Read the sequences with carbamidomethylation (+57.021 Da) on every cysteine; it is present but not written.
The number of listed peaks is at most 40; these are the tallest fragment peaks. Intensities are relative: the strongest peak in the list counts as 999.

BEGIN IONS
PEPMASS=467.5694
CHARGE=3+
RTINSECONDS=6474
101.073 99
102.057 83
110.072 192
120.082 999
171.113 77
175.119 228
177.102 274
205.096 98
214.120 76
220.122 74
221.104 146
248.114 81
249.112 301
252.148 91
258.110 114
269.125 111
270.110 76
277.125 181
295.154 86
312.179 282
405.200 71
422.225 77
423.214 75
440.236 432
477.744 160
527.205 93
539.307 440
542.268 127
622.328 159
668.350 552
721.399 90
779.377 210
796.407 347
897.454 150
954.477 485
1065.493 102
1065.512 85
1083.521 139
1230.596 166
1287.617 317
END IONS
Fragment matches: 175.119 [y_1+ +R]; 312.179 [y_2+ +H]; 440.236 [y_3+ +Q]; 539.307 [y_4+ +V]; 668.350 [y_5+ +E]; 796.407 [y_6+ +Q]; 897.454 [y_7+ +T]; 954.477 [y_8+ +G]; 477.744 [y_8++]; 1083.521 [y_9+ +E]; 542.268 [y_9++]; 1230.596 [y_10+ +F]; 1287.617 [y_11+ +G]; 171.113 [b_2+ +LG]; 295.154 [y_2-NH3+]; 422.225 [y_3-H2O+]; 423.214 [y_3-NH3+]; 779.377 [y_6-NH3+]; 1065.512 [y_9-H2O+]; 177.102 [int. GF-CO]; 205.096 [int. GF]; 258.110 [int. QE]; 101.073 [Q immonium]; 102.057 [E immonium]; 110.072 [H immonium]; 120.082 [F immonium]
Proposed peptides:
1. LGFEGTQEVQHR (prob. 99%)
PTMs: none; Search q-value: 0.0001; Precursor neutral mass: 1399.686 Da

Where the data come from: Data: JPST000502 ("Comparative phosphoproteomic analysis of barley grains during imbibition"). Sample details: organism: Hordeum vulgare; strain: Golden Promise; material: embryo; extract: phosphopeptide enrichment (HAMMOC, titania). Enzyme used for proteolysis: trypsin. The peptides were measured on TripleTOF 5600.